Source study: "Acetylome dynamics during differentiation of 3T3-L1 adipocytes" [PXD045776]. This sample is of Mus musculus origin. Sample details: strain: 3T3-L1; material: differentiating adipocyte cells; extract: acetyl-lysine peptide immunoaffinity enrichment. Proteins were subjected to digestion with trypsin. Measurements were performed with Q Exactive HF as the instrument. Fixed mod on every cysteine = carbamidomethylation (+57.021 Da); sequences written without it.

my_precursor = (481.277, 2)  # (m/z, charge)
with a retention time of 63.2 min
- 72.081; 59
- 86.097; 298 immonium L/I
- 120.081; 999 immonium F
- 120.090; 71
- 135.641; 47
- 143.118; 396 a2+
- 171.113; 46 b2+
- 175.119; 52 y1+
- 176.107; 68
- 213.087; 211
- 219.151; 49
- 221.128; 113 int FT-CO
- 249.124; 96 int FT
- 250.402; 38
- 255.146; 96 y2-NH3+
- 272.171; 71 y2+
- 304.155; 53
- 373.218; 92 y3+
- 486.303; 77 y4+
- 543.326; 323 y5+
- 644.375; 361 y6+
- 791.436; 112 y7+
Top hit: GLFTGLTPR, probability 0.99
Mods: none; Elemental formula: C44H72N12O12; Explained intensity: 84%; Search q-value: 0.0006; Protein: Mitochondrial carrier homolog 2 (Mtch2, Q791V5); Observed mass: 960.539 Da; Residues whose order the peaks leave open: G1-L2